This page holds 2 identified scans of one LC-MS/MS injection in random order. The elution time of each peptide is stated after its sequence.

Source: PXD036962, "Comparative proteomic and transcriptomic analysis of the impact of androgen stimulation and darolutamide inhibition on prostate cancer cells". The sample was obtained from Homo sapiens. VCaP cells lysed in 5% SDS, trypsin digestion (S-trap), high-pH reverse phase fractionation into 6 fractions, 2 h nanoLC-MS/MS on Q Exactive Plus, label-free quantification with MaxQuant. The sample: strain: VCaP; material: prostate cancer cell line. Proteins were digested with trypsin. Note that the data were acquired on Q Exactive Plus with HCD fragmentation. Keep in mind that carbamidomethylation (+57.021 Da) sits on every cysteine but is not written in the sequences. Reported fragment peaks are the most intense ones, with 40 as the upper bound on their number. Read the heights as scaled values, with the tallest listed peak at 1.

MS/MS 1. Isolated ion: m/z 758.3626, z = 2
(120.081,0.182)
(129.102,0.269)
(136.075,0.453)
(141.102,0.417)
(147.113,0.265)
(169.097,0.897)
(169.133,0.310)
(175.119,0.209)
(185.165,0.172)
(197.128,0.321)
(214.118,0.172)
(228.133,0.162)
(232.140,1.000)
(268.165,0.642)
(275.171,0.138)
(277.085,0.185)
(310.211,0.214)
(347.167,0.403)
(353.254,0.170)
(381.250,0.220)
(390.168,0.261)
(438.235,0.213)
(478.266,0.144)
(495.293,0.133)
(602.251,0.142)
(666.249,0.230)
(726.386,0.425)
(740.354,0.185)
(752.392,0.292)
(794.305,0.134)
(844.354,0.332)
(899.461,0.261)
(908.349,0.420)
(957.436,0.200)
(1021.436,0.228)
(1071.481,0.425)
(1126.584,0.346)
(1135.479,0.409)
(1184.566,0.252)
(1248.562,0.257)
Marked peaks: 141.102 (a2); 169.097 (b2); 169.133 (int PV-CO); 175.119 (y1); 197.128 (int PV); 228.133 (int LN); 232.140 (y2); 268.165 (b3); 310.211 (int PVL); 347.167 (y3); 353.254 (a4); 381.250 (b4); 478.266 (b5-NH3); 495.293 (b5); 602.251 (y6-CH4SO); 666.249 (y6); 794.305 (y7); 844.354 (y8-CH4SO); 908.349 (y8); 957.436 (y9-CH4SO); 1021.436 (y9); 1071.481 (y10-CH4SO); 1135.479 (y10); 1184.566 (y11-CH4SO); 1248.562 (y11)
Best hit: APVLNLNQGM[Oxidation]DN[Deamidated]GR
Match confidence: 0.99
Next best: none found
Retention time: 46.7 min

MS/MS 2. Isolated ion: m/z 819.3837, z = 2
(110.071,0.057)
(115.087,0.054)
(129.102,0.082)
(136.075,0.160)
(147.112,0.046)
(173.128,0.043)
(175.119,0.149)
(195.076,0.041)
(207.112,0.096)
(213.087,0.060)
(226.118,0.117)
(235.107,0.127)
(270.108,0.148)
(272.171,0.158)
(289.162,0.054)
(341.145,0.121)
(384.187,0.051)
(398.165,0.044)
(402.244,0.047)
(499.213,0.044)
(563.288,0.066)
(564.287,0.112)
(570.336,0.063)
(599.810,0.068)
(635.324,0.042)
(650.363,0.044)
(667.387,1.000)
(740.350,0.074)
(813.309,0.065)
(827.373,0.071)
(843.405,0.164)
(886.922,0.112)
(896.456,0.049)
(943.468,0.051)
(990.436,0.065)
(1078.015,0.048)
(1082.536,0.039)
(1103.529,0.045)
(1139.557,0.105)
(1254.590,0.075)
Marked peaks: 175.119 (y1); 213.087 (int DP); 226.118 (int PQ); 289.162 (y2); 341.145 (int PQN[Deamidated]); 384.187 (b4); 398.165 (int GPQN[Deamidated]); 402.244 (y3); 499.213 (b5); 570.336 (y5); 650.363 (y6-NH3); 667.387 (y6); 740.350 (y13^2); 896.456 (y8); 1082.536 (y9); 1139.557 (y10); 1254.590 (y11)
Best hit: TGPQN[Deamidated]GWNDPPALNR
Match confidence: 0.99
Next best: none found
Retention time: 50.1 min